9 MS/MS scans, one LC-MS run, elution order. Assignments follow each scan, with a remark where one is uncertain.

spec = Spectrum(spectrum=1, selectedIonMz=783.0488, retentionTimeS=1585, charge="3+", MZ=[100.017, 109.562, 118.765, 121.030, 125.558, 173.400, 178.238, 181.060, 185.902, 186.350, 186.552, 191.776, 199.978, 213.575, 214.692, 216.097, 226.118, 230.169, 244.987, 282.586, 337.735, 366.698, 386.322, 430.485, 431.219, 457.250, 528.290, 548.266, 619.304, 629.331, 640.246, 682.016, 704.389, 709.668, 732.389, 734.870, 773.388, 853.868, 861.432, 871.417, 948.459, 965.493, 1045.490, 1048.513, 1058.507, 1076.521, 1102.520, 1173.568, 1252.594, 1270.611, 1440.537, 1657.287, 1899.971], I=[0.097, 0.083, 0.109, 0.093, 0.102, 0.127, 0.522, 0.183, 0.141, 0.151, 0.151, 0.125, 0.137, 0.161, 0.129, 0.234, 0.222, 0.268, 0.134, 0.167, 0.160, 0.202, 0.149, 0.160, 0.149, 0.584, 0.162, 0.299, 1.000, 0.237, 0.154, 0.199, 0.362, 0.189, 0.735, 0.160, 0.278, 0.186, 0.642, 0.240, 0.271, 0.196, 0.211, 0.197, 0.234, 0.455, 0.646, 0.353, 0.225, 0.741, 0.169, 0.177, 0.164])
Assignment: [+229.1629]-ASC[+57.0215]ALESQPAGGSQGSTAPQGR via the M+1 peak 99%
Calculated mass: 2345.1233 Da; Source protein: A-kinase anchor protein 2 C-terminal domain-containing protein (PALM2AKAP2, A0ABI7WIE6)
Peak labels: b4 (619.304), y14 (1270.611), b5 (732.389), y12 (1102.520), b6 (861.432), y4 (457.250), b8 (1076.521), a5 (704.389), b9 (1173.568), b3 (548.266), y8 (773.388), b7 (948.459), cleaved tag (230.169), y6 (629.331), int. SQ (216.097), b8-H2O (1058.507), y14-H2O (1252.594), int. QP (226.118), y11 (1045.490), y5 (528.290)

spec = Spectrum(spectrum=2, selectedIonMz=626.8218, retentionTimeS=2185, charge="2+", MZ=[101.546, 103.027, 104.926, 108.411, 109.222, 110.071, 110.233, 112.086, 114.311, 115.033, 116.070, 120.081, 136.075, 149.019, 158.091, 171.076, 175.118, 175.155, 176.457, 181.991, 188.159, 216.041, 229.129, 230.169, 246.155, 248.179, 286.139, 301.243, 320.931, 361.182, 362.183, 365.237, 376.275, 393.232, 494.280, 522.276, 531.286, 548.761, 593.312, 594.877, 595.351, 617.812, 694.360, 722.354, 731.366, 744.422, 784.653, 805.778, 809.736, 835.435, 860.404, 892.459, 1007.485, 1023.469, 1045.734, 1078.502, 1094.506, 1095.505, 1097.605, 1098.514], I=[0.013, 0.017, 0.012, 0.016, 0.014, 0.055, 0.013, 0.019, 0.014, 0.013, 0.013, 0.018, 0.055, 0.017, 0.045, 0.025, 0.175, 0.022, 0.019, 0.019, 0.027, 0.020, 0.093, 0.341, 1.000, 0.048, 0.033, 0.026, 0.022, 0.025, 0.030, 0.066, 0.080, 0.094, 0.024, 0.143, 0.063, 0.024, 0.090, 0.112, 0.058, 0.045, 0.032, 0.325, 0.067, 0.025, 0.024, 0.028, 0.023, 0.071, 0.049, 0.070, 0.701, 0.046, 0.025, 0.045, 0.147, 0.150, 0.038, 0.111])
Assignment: [+229.1629]-YEAELGDAR 99%
Calculated mass: 1251.6298 Da; Source protein: Lamin A/C (LMNA, A0ABI7X951); Peptide ends: one end was not made by the enzyme
Peak labels: y2 (246.155), b7 (1007.485), cleaved tag (230.169), b4 (722.354), y1 (175.118), b2 (522.276), b1 (393.232), y2-NH3 (229.129), b3 (593.312), b5 (835.435), b6 (892.459), y7 (731.366), a1 (365.237), y5 (531.286), imm. Y (136.075), y8 (860.404), precursor-H2O++ (617.812), y1-NH3 (158.091), int. LGD (286.139), a4 (694.360), y3 (361.182), a2 (494.280), imm. R-NH3 (112.086)

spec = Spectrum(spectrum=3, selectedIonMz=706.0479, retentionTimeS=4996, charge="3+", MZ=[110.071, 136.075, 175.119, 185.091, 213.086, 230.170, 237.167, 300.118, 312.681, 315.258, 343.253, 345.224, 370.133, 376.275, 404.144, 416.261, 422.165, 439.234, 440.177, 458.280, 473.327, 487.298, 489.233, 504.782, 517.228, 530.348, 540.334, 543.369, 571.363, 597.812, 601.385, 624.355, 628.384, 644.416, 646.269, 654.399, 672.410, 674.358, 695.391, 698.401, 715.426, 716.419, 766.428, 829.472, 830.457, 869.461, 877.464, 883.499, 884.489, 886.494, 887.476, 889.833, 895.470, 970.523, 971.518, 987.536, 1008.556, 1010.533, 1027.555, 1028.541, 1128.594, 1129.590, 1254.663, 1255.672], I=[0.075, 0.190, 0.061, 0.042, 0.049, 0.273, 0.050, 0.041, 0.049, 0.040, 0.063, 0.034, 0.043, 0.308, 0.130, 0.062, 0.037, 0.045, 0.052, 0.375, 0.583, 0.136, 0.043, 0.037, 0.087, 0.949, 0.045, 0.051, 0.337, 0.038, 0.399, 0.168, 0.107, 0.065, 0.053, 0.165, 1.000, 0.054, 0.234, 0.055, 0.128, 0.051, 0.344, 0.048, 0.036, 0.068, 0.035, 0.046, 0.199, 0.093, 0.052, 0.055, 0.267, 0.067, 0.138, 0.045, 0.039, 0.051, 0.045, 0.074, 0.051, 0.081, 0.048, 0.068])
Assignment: [+229.1629]-LDITPN[+0.9840]SGTTGNNAGPK[+229.1629] 95%
Calculated mass: 2115.1214 Da; Source protein: N-myc downstream-regulated gene 1 protein (NDRG1, A0ABI7WCY6)
Peak labels: b4 (672.410), y3 (530.348), y2 (473.327), y4 (601.385), b2 (458.280), b3 (571.363), y1 (376.275), cleaved tag (230.170), b6 (884.489), b4-H2O (654.399), b7 (971.518), y5 (715.426), y7 (886.494), b9 (1129.590), b8 (1028.541), y7-NH3 (869.461), a4 (644.416), b1 (343.253), y5-NH3 (698.401), b8-H2O (1010.533), a3 (543.369), y2++ (237.167), int. PN[+0.9840] (213.086), y6 (829.472), y8 (987.536), int. PN[+0.9840]-CO (185.091), int. PN[+0.9840]S (300.118), a1 (315.258)

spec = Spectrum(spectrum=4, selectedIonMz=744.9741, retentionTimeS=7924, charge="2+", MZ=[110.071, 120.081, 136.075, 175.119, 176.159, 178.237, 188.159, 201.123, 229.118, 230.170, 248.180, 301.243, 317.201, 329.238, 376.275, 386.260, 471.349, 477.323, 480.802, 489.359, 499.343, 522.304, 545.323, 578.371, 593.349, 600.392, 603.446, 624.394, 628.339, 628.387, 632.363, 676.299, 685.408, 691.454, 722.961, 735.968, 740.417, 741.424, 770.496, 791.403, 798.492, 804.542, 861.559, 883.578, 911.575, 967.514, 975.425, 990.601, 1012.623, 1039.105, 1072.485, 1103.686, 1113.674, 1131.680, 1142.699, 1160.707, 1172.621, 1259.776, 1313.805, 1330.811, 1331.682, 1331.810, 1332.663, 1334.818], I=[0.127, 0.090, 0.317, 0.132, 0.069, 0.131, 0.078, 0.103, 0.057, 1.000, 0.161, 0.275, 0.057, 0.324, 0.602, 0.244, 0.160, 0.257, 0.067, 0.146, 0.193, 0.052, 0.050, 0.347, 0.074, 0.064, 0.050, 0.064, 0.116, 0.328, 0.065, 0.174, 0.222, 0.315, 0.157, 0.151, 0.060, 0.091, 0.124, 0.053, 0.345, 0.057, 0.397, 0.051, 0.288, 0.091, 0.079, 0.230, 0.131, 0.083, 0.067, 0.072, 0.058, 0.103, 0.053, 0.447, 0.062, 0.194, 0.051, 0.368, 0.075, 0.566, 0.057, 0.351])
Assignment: [+229.1629]-VGLEGLLTTK[+229.1629] 99%
Calculated mass: 1487.9329 Da; Source protein: Delta-1-pyrroline-5-carboxylate synthase (ALDH18A1, A0ABI7WVH9); Peptide ends: one end was not made by the enzyme
Peak labels: cleaved tag (230.170), y1 (376.275), y9 (1160.707), y6 (861.559), y3 (578.371), b6 (798.492), b4 (628.387), b1 (329.238), y4 (691.454), b7 (911.575), a1 (301.243), y2 (477.323), b2 (386.260), y7 (990.601), b5 (685.408), b3 (499.343), a3 (471.349), precursor-H2O++ (735.968), b8 (1012.623), a6 (770.496), y8 (1103.686), a4 (600.392), b9 (1113.674), y5 (804.542), y9-H2O (1142.699), a7 (883.578)

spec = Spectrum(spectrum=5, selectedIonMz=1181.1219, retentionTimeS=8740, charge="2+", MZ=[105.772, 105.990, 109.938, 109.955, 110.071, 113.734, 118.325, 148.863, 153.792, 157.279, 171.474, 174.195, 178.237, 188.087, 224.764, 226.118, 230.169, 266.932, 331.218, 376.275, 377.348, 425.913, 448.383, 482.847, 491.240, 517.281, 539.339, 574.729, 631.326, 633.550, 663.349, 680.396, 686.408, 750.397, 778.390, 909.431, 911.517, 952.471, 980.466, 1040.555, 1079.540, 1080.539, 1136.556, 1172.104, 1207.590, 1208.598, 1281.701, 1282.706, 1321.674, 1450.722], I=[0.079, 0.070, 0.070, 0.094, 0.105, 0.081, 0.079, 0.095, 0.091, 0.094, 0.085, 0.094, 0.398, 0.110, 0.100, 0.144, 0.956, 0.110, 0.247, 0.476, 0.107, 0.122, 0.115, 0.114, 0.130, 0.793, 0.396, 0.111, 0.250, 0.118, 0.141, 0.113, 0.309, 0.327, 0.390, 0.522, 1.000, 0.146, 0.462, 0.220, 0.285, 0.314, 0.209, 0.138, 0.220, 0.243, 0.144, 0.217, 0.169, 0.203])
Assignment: [+229.1629]-TADGGFMAVGAIEPQFYK[+229.1629] via the M+1 peak 99%
Calculated mass: 2359.2288 Da; Source protein: Alpha-methylacyl-CoA racemase (SLC45A2, A0ABI7Y157)
Peak labels: y5 (911.517), cleaved tag (230.169), b3 (517.281), b7 (909.431), y1 (376.275), b8 (980.466), y2 (539.339), b6 (778.390), a6 (750.397), b9 iso1 (1080.539), y3 (686.408), b9 (1079.540), b5 (631.326), b1 (331.218), b11 iso1 (1208.598), y6 (1040.555), b11 (1207.590), y9 iso1 (1282.706), b10 (1136.556), a8 (952.471), int. PQ (226.118), y9 (1281.701), precursor-NH3++ (1172.104)

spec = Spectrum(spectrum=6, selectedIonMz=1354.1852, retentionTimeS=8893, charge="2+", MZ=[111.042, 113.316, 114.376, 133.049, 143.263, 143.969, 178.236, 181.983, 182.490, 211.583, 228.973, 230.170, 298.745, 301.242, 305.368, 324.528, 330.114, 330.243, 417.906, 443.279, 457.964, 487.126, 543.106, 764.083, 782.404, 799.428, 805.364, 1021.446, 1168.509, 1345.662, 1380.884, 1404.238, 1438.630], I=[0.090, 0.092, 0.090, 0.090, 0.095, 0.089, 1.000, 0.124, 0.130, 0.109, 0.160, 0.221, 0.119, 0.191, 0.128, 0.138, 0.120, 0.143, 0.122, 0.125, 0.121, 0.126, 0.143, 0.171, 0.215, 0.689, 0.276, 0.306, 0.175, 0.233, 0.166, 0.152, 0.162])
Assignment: [+229.1629]-VNC[+57.0215]SDSEFAQALTAAIPPESLTR via the M+1 peak 90%
Calculated mass: 2705.3533 Da; Source protein: MICOS complex subunit MIC60 (IMMT, A0ABI7VZU1)
Peak labels: y7 (799.428), b7 (1021.446), b5 (805.364), cleaved tag (230.170), y7-NH3 (782.404), a1 (301.242), b8 (1168.509), b11 (1438.630), b2 (443.279)

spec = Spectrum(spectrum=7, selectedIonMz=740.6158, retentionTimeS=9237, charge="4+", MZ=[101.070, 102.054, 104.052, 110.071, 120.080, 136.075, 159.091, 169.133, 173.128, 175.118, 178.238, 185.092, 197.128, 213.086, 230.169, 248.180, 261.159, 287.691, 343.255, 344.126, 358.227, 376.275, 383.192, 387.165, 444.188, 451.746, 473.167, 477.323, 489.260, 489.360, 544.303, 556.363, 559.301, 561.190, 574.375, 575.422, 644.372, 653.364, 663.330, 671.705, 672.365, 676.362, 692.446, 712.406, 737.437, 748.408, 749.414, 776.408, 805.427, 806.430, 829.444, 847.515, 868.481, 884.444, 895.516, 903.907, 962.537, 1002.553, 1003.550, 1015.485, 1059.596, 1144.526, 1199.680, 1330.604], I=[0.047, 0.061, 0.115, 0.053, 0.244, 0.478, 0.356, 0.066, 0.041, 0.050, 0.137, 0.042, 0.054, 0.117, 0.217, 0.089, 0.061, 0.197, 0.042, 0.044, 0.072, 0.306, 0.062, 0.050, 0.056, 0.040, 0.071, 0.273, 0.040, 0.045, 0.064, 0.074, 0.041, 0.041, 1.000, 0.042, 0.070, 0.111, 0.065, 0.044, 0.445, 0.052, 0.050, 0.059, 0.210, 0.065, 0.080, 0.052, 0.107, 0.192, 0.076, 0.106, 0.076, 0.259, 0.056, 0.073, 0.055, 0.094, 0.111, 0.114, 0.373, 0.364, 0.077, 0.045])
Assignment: [+229.1629]-QWQPDMEWAEQFGGAVMYPTK[+229.1629] via the M+2 peak 99%
Calculated mass: 2956.4294 Da; Source protein: NADH dehydrogenase [ubiquinone] iron-sulfur protein 2, mitochondrial (NDUFS2, A0ABI7XZL4)
Peak labels: y3 (574.375), imm. Y (136.075), b3 (672.365), b7 (1144.526), imm. W (159.091), y1 (376.275), y2 (477.323), b5 (884.444), imm. F (120.080), cleaved tag (230.169), y4 (737.437), y3++ (287.691), int. PD (213.086), imm. M (104.052), b6 (1015.485), y5 (868.481), y3-H2O (556.363), b1 (358.227), int. PDME (473.167), a3 (644.372), b2 (544.303), imm. E (102.054), int. EWA (387.165), imm. Q (101.070), b8 (1330.604), int. PDM (344.126), int. PD-CO (185.092)

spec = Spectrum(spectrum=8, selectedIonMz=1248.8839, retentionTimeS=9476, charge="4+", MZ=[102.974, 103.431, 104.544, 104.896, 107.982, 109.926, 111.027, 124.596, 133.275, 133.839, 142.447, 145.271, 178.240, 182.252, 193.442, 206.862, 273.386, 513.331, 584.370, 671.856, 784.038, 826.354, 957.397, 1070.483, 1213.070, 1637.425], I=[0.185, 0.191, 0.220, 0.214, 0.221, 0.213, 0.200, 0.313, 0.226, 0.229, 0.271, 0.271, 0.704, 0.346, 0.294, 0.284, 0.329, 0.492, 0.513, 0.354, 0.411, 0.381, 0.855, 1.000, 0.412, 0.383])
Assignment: [+229.1629]-DYC[+57.0215]GTMIIEGEEAPIAYTLDDTK[+229.1629]PDGNYAAIMGFILAHK[+229.1629] via the M+1 peak 60%
Peak labels: b7 (1070.483), b6 (957.397), y3 (584.370), y2 (513.331), b5 (826.354)

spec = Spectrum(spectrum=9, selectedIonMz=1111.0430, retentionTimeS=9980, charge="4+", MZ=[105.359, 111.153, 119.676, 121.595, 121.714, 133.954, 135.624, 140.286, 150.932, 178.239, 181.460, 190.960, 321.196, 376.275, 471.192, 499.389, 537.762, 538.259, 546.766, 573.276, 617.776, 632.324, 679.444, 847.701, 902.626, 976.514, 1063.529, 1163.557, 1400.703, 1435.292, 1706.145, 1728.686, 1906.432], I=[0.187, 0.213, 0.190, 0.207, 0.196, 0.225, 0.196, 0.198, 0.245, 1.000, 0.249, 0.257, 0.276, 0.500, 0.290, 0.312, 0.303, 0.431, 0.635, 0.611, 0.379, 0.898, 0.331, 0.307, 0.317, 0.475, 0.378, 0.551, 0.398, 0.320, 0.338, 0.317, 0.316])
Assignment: [+229.1629]-LEC[+57.0215]PFDTAVQLAAYNLQAELGDYDLAEHSPELVSEFR via the M+1 peak 55%
Peak labels: b3 (632.324), b8 (1163.557), y8 (976.514), y4 (538.259), y12 (1400.703), y9 (1063.529)

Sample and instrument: The sample under study is from Felis catus. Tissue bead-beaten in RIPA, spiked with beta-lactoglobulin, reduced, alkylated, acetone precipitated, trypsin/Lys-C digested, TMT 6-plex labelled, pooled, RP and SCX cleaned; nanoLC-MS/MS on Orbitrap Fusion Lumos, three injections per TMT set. Sample conditions: material: kidney cortex. Digested with trypsin. What were the spectra measured on? Orbitrap Fusion Lumos.